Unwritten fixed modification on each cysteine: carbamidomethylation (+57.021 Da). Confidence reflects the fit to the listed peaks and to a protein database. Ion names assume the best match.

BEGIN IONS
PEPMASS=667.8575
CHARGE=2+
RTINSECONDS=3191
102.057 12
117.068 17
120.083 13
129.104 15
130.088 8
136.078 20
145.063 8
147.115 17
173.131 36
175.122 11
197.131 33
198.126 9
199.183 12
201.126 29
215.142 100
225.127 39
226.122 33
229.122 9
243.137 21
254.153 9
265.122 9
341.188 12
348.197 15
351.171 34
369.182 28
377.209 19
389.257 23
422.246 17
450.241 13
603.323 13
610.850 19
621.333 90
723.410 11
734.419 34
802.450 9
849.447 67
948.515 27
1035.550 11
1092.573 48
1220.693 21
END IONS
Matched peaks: {"102.057": "a1", "117.068": "internal-GS-CO", "120.083": "imm. F", "129.104": "y1-H2O", "130.088": "y1-NH3", "145.063": "internal-GS", "147.115": "y1", "201.126": "internal-DL-CO", "215.142": "a2", "225.127": "b2-H2O", "229.122": "internal-DL", "243.137": "b2", "369.182": "b4-H2O", "377.209": "y3", "621.333": "y5", "734.419": "y6", "849.447": "y7", "948.515": "y8", "1035.550": "y9", "1092.573": "y10"}
Leading candidate: ELGSVDLPFTEK (prob. 99%)
Molecular formula: C60H95N13O21; Calculated monoisotopic mass: 1333.6765 Da; Explained intensity: 63%; Bond coverage: 8 of 11; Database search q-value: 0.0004; Protein: ASCH domain-containing protein (BTBSAS_40109, A0A1D2KMH0); Taxon: Brochothrix thermosphacta; Observed mass: 1333.700 Da

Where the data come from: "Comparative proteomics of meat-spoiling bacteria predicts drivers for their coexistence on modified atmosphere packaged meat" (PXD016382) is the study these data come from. Conditions of this sample: material: bacterial cells; medium: meat simulation medium; time: exponential growth phase. The digesting enzyme was trypsin. Which instrument and fragmentation? Q Exactive HF-X and HCD.